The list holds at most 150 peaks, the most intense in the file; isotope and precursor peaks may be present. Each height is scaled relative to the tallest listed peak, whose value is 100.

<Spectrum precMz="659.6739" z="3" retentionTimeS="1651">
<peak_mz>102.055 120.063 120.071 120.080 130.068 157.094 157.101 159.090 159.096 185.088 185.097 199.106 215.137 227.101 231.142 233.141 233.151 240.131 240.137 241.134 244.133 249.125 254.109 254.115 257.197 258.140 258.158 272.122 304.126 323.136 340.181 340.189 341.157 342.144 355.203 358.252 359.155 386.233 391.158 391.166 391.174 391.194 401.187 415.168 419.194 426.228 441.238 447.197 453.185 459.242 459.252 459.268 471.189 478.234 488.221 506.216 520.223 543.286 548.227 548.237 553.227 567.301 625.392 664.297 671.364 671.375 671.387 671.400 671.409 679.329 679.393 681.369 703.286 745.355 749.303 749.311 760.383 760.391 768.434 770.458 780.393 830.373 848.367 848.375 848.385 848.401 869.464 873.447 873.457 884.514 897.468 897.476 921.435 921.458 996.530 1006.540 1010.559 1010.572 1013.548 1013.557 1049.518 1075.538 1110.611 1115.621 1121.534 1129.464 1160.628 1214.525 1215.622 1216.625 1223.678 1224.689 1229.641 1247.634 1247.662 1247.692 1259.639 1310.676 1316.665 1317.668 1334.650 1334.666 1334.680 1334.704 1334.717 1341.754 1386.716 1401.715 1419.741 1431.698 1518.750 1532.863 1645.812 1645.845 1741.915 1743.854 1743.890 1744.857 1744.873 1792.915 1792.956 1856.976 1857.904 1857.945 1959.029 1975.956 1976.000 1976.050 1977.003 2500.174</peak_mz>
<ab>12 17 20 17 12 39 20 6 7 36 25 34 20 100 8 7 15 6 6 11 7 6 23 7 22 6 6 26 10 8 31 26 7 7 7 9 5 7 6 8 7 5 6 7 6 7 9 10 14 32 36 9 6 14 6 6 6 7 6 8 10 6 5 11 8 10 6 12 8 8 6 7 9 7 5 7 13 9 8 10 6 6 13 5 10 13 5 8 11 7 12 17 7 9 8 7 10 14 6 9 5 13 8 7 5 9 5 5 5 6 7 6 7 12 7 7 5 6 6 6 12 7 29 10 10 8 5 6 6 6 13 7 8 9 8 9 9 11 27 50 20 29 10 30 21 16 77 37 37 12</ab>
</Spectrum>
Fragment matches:
1792.92: y15
157.09: a2
1977.00: prec
185.09: b2
459.24: y4
1857.95: b16
340.19: internal-PEI
272.12: b3
215.14: y2-H2O
120.06: y1
120.08: imm F
233.15: y2
478.23: a5
1518.75: b13
102.06: y1-H2O
1744.86: b15
848.39: b8
441.24: y4-H2O
548.24: internal-PSSFE
254.12: b3-H2O
244.13: a3
749.31: b7
341.16: b4-H2O
543.29: internal-EKWV
830.37: b8-H2O
488.22: b5-H2O
506.22: b5
1216.63: b11-NH3
419.19: internal-PSSF
1419.74: b12
391.16: internal-FEN
159.09: imm W
1401.72: b12-H2O
359.16: b4
1215.62: b11-H2O
Proposed peptides:
#1 SPSSFENVKEKWVPEIT	0.90
PTMs: none | Theoretical neutral mass: 1975.9891 Da | Mass error: +5.4 ppm | Bonds covered: 10 of 16 | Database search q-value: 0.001 | Neutral mass: 1976.000 Da | Residues the ladder does not order: S1-P2, E6-N7, K9-W12, P14-E15

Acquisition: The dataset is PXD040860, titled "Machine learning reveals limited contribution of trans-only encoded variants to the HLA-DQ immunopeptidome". Species of origin: Homo sapiens. No digest: the peptides were measured without adding a protease. Mass spectrometer used: TripleTOF 5600.